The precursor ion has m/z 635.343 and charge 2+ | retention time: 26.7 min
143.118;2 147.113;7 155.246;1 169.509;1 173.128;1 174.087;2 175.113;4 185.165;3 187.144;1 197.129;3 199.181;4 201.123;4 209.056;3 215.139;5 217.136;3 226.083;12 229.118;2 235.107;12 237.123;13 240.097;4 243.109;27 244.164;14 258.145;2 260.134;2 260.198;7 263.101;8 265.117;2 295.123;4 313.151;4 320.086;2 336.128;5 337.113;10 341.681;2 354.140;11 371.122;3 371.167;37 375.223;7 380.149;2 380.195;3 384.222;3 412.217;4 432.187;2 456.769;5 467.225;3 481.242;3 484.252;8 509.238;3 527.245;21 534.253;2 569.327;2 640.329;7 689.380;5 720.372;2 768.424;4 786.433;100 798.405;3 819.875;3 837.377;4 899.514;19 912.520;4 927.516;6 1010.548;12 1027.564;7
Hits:
  NQQLPGSAVDIK [almost certain, 99%]
PTMs: none
Molecular formula: C54H92N16O19
Monoisotopic mass: 1268.6725 Da
Share of listed intensity explained: 64%
Backbone bonds with an ion: 7 of 11
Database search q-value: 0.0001
Stretches of unproven order: N1-Q2, G6-V9
Assignments: 147.113 is y1; 260.198 is y2; 375.223 is y3; 689.380 is y7; 786.433 is y8; 899.514 is y9; 1027.564 is y10; 243.109 is b2; 371.167 is b3; 484.252 is b4; 768.424 is y8-H2O; 1010.548 is y10-NH3; 226.083 is b2-NH3; 354.140 is b3-NH3; 467.225 is b4-NH3; 201.123 is internal DI-CO; 229.118 is internal DI; 258.145 is internal SAV; 313.151 is internal PGSA; 412.217 is internal PGSAV; 527.245 is internal PGSAVD

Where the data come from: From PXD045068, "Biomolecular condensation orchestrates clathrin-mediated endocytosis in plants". The biological source of the sample is Arabidopsis thaliana. Experimental condition: strain: PSB-D; material: cell suspension culture. Protein cleavage by trypsin. The instrument in this experiment was Q Exactive.